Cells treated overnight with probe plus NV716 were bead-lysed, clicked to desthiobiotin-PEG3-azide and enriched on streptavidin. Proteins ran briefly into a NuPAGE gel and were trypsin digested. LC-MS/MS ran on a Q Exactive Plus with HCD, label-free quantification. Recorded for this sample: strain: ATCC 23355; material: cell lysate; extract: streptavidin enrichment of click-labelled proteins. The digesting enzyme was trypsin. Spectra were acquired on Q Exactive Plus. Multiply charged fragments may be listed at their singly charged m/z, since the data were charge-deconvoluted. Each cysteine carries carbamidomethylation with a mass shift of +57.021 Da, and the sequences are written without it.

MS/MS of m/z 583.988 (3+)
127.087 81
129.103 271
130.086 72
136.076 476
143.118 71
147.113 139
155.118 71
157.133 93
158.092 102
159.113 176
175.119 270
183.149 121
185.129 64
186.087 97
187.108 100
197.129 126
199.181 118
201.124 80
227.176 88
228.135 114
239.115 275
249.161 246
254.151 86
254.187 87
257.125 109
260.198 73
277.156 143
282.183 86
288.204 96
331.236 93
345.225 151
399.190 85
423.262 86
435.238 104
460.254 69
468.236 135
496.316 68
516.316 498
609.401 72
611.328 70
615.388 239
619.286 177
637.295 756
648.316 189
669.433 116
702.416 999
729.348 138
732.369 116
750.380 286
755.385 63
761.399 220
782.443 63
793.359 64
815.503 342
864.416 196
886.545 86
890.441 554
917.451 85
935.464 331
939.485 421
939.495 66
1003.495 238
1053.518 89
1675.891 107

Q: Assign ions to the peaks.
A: 147.113: y1, 260.198: y2, 331.236: y3, 516.316: y5, 615.388: y6, 702.416: y7, 815.503: y8, 886.545: y9, 239.115: b2, 435.238: b4, 637.295: b6, 750.380: b7, 864.416: b8, 935.464: b9, 468.236: b9++, 129.103: y1-H2O, 130.086: y1-NH3, 619.286: b6-H2O, 732.369: b7-H2O, 917.451: b9-H2O, 157.133: int. AL-CO, 158.092: int. NA-CO, 159.113: int. VS-CO, 185.129: int. AL, 186.087: int. NA, 187.108: int. VS, 197.129: int. PV, 201.124: int. LS, 228.135: int. IN, 257.125: int. GQA, 399.190: int. PVSD

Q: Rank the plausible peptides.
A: HTPVSDINALSVGQALK - 0.99